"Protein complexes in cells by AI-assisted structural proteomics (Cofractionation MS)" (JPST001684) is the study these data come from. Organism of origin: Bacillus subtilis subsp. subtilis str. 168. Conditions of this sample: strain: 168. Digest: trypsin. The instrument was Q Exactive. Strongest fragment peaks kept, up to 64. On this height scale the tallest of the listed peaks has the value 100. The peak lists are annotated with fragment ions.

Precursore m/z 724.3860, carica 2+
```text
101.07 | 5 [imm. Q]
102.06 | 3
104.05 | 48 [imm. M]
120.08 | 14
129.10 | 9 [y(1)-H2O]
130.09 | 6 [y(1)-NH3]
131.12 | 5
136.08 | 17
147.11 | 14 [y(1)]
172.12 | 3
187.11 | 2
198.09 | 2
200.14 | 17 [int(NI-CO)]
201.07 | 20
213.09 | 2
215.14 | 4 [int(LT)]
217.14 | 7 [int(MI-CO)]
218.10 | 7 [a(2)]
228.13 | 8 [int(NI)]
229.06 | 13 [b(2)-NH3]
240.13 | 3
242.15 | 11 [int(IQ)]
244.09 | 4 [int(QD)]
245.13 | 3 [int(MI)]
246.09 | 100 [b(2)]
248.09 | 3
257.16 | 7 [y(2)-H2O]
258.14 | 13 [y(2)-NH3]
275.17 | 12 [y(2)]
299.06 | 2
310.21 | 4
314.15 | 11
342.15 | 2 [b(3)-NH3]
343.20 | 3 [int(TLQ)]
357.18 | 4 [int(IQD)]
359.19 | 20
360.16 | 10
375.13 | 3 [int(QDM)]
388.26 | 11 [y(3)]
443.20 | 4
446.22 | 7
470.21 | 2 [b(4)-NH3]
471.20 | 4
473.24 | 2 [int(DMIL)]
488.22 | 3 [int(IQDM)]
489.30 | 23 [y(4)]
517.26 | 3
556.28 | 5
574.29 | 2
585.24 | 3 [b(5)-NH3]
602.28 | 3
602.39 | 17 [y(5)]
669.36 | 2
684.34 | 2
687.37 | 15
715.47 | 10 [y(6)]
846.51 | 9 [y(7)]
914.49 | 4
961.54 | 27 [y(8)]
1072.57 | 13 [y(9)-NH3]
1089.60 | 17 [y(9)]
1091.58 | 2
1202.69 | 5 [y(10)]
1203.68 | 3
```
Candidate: MNIQDMILTLQK
Est. probability: 0.99
Precursor error: -0.0 ppm
Matched intensity: 71%
Bonds covered: 10 of 11
Protein's organism: Bacillus subtilis
Observed mass: 1446.757 Da